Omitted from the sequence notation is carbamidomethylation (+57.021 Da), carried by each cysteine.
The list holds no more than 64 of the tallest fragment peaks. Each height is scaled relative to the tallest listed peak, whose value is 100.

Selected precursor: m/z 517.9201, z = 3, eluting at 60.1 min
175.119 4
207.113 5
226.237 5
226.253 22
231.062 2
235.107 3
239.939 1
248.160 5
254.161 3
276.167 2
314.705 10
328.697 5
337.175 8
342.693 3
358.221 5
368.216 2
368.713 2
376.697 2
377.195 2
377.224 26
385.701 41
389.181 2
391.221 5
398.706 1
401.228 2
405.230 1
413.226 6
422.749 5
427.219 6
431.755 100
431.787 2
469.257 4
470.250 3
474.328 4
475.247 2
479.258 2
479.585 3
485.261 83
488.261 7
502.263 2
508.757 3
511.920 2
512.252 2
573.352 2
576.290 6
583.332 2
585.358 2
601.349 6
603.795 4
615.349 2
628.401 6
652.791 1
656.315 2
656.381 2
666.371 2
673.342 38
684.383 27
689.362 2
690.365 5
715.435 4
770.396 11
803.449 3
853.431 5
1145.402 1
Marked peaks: {"y(1) +R": 175.119, "y(2) +T": 276.167, "y(3) +H": 413.226, "y(4) +Y": 576.290, "y(5) +P": 673.342, "y(5)^2": 337.175, "y(6) +P": 770.396, "y(6)^2": 385.701, "b(2) +RP": 254.161, "b(3) +F": 401.228, "b(4) +S": 488.261, "b(5) +I": 601.349, "y(5)-17": 656.315, "y(6)-18^2": 376.697, "y(7)-98": 853.431, "y(7)-98^2": 427.219, "b(4)-18": 470.250, "b(5)-18": 583.332, "b(6)-98": 684.383, "b(6)-98^2": 342.693, "b(7)-98^2": 391.221, "a(5)": 573.352, "prec-98^3": 485.261, "prec-18^3": 511.920, "int FS-28": 207.113, "int FS": 235.107, "prec-18^3+i": 512.252}
ID: RPFSIT[+79.9663]PPYHTR (confidence 99%)
Formula: C68H103N20O20P
Theoretical neutral mass: 1550.7395 Da
Precursor error: -0.7 ppm
Bond coverage: 10 of 11
Protein: E3 ubiquitin-protein ligase ATL15 (ATL15, Q9SK92)
Position in protein: 313-324
Stretches of unproven order: R1-P2

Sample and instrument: Biological source: Arabidopsis thaliana. Proteins were cut into peptides with trypsin. MS instrument: Q Exactive | fragmentation: HCD.